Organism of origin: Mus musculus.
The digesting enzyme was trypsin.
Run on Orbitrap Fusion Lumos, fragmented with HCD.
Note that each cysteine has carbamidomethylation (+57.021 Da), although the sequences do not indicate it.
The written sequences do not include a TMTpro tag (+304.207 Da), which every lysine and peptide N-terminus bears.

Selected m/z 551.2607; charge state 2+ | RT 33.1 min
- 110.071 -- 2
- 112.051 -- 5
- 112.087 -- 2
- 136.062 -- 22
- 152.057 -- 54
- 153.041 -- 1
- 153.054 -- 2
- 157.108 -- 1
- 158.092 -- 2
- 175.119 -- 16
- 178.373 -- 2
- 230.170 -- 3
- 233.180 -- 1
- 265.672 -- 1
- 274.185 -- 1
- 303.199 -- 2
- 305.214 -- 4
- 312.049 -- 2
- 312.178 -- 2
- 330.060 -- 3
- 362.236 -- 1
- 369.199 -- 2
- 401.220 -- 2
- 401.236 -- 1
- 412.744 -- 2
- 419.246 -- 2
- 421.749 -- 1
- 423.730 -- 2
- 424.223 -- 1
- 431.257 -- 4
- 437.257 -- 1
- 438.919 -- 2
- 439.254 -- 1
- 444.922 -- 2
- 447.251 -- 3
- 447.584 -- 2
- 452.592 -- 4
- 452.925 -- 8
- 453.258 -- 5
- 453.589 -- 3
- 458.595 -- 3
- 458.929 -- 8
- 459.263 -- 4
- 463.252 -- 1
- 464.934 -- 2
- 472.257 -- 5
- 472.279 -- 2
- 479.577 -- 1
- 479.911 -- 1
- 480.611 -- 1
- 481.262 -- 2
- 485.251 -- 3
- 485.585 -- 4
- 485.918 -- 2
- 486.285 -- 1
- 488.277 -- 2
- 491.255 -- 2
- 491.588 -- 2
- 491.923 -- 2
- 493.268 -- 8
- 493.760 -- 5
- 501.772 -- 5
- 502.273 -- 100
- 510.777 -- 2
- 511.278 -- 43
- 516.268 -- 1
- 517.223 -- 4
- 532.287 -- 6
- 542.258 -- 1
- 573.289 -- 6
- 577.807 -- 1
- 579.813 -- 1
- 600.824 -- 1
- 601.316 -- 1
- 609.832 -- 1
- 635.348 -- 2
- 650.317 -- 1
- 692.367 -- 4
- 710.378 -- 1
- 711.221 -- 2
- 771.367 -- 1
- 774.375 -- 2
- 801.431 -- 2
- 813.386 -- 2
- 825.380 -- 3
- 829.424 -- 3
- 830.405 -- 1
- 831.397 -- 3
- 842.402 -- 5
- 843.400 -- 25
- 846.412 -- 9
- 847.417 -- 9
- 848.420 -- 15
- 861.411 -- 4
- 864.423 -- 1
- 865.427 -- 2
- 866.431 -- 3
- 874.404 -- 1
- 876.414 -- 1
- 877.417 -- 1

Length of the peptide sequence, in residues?
Length: 7 residues.

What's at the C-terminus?
Arginine (R).

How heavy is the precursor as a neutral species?
With 1.00728 as the proton mass, (m/z − 1.00728) × 2 = 1100.507 Da.

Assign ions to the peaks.
175.119 [y1 +R], 312.178 [y2 +H], 369.199 [y3 +G], 516.268 [y4 +F], 573.289 [y5 +G], 362.236 [b1 +G], 157.108 [y1-H2O], 158.092 [y1-NH3], 431.257 [b2-H3PO4], 488.277 [b3-H3PO4], 635.348 [b4-H3PO4], 692.367 [b5-H3PO4], 829.424 [b6-H3PO4], 502.273 [precursor-H3PO4^2], 542.258 [precursor-H2O^2], 110.071 [imm H], 112.087 [imm R-NH3], 305.214 [whole tag]

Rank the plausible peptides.
GS[+79.9663]GFGHR - 99%

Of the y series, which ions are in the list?
y1, y2, y3, y4 and y5.

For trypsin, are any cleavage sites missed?
None present.

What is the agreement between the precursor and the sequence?
The computed m/z is 551.2617; the error is therefore -1.9 ppm.

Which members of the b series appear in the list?
b1.